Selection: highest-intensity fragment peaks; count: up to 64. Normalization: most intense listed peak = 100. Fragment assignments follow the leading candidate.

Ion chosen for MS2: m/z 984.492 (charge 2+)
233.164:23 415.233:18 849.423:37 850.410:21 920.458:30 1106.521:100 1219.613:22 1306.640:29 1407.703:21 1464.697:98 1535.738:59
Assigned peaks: y_11 (1106.521), y_15 (1464.697), y_16 (1535.738), y_8 (849.423), y_9 (920.458), y_13 (1306.640), a_2 (233.164), y_12 (1219.613), y_14 (1407.703), b_4-H2O (415.233)
Likeliest peptide: LFTAAGTSLGEAGLGGQFDR
Certainty: 90%
PTMs: none | Elemental formula: C86H134N24O29 | Share of listed intensity explained: 95% | Backbone bonds with an ion: 8 of 19 | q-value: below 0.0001 | Organism: Chlamydomonas reinhardtii

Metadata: The sample is from Chlamydomonas reinhardtii. Protein cleavage by trypsin. Measured on Orbitrap Fusion.